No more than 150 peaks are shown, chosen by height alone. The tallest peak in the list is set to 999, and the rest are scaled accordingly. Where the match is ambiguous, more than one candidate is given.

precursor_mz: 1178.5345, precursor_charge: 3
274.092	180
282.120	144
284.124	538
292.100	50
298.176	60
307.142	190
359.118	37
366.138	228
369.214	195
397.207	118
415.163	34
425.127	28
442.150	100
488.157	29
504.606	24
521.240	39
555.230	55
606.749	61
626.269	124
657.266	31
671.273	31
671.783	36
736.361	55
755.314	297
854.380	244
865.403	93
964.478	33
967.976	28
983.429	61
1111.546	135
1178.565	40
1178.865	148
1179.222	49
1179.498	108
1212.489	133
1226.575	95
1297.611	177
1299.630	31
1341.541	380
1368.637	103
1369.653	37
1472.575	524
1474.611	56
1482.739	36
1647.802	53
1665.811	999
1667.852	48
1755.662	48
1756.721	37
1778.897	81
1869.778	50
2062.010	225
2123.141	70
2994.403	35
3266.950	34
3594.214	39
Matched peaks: 282.120 = b2 | 284.124 = internal-PAD | 298.176 = internal-LPS | 307.142 = y2 | 359.118 = internal-END | 369.214 = internal-PSLA | 397.207 = internal-PADL | 415.163 = internal-MPAD | 442.150 = b3 | 521.240 = y4 | 555.230 = b4 | 606.749 = b10^2 | 626.269 = b5 | 671.273 = b11^2 | 736.361 = y6 | 755.314 = b6 | 854.380 = b7 | 865.403 = y7 | 964.478 = y8 | 983.429 = b8 | 1111.546 = y9 | 1212.489 = b10 | 1226.575 = y10 | 1297.611 = y11 | 1341.541 = b11 | 1368.637 = y12 | 1472.575 = b12 | 1647.802 = y15-H2O | 1665.811 = y15 | 1755.662 = b15 | 1778.897 = y16 | 2062.010 = y19
Call: (cam)-SHC(cam)IAEVENDEMPADLPSLAADFVESKDVC(cam)K
ID confidence: 45%
Other possibilities: SH(cam)C(cam)IAEVENDEMPADLPSLAADFVESKDVC(cam)K 30%
Positional isomers that this scan does not fully resolve.

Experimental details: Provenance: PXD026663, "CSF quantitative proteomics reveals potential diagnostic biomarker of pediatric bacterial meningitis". Source species: Homo sapiens. Sample details: material: cerebrospinal fluid. Protease for the digest: trypsin. Instrument: Q Exactive. The peak lists were processed by MaxQuant, which moves fragments of known charge to their 1+ m/z.